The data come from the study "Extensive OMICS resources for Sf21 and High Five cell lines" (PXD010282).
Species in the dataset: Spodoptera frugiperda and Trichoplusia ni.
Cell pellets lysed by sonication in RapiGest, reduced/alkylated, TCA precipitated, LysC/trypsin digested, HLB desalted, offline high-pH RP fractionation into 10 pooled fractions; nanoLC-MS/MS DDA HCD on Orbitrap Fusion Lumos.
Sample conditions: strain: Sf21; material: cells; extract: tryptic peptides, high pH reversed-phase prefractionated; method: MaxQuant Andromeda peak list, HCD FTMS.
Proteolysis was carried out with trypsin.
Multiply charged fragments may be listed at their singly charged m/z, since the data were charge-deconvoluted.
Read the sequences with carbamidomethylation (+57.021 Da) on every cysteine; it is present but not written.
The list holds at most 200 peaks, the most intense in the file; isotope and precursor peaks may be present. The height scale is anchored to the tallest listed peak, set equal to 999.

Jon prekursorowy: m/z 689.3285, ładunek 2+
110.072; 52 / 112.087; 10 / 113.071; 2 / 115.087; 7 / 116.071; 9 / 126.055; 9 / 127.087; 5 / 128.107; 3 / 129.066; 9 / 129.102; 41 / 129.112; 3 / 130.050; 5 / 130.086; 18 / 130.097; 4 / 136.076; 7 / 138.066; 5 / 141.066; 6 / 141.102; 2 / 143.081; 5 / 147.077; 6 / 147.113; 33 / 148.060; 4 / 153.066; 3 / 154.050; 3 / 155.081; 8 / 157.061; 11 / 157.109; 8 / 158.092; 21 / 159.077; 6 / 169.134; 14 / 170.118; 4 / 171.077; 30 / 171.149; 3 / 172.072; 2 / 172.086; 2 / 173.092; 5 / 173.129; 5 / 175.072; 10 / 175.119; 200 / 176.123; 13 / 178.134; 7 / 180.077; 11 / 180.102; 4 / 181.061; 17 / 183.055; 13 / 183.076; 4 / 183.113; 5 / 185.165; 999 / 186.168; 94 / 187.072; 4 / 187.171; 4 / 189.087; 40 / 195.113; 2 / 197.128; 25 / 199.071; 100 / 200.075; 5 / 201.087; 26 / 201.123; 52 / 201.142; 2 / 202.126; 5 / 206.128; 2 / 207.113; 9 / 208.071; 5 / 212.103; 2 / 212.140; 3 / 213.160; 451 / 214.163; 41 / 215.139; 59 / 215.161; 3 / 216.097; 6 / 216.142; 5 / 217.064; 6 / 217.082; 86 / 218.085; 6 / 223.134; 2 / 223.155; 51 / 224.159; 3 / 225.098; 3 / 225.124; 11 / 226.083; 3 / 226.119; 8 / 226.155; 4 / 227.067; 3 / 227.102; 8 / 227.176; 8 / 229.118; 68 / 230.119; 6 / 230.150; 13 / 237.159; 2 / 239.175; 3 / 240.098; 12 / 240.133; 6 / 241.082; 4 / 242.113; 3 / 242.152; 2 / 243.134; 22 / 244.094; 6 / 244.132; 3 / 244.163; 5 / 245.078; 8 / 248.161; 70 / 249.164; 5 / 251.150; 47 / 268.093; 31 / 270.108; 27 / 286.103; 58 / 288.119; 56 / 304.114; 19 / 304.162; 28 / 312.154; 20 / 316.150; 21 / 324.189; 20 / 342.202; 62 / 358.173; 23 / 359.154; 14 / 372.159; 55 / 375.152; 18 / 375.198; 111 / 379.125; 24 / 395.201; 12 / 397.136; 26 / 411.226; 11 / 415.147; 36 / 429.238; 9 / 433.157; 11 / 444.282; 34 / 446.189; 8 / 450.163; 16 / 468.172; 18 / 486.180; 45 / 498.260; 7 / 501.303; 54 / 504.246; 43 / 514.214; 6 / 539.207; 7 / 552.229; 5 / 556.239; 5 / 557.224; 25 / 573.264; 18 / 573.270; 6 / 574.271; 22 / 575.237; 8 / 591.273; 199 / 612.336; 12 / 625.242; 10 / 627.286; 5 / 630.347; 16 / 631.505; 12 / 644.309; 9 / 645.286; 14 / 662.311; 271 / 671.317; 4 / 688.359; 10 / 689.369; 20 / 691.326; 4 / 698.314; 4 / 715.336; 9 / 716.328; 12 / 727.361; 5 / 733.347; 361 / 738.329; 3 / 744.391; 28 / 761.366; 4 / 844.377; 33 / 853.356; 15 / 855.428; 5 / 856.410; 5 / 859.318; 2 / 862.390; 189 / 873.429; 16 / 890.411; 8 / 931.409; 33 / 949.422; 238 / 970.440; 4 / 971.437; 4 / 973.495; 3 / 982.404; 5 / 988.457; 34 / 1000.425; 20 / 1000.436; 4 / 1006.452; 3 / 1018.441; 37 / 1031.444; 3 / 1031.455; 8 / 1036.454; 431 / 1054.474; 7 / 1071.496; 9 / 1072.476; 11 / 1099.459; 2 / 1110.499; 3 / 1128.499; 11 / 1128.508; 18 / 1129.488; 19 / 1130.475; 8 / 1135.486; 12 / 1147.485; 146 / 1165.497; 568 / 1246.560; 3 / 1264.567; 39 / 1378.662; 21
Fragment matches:
imm. R-NH3 112.09
internal-AA-CO 115.09
imm. R 129.11
internal-AS-H2O 141.07
internal-AA 143.08
internal-SS-CO 147.08
internal-SS-H2O 157.06
y1-H2O 157.11
y1-NH3 158.09
internal-AS 159.08
internal-EA-CO 173.09
internal-SS 175.07
y1 175.12
y1 M+1 176.12
internal-EA-H2O 183.08
a2 185.17
a2 M+1 186.17
a2 M+2 187.17
internal-ES-CO 189.09
internal-ES-H2O 199.07
internal-ES-H2O M+1 200.08
internal-EA 201.09
internal-VE-CO 201.12
internal-VE-CO M+1 202.13
b2 213.16
b2 M+1 214.16
internal-ES 217.08
internal-ES M+1 218.09
internal-VE 229.12
internal-VE M+1 230.12
internal-SEA-H2O 270.11
internal-ESS-H2O 286.10
internal-SEA 288.12
internal-ESS 304.11
y2 304.16
internal-VES 316.15
b3-H2O 324.19
b3 342.20
y3-NH3 358.17
internal-SEAA 359.15
internal-SSEA 375.15
y3 375.20
b4-H2O 411.23
b4 429.24
internal-ESSE 433.16
b5-H2O 498.26
y4 504.25
y5-H2O 573.26
y5 591.27
y6-NH3 645.29
y6 662.31
y7-H2O 715.34
y7-NH3 716.33
y7 733.35
y8-H2O 844.38
b9-H2O 856.41
y8 862.39
y9-H2O 931.41
y9 949.42
y10-H2O 1018.44
y10 1036.45
y11-H2O 1147.49
y11 1165.50
y12-H2O 1246.56
y12 1264.57
First choice: LVESSEAASEAER (high)
Modifications: none
Elemental formula: C55H92N16O25
Calculated mass: 1376.6420 Da
Precursor error: +0.4 ppm
Explained intensity: 77%
Bonds covered: 12 of 12
Residues whose order the peaks leave open: none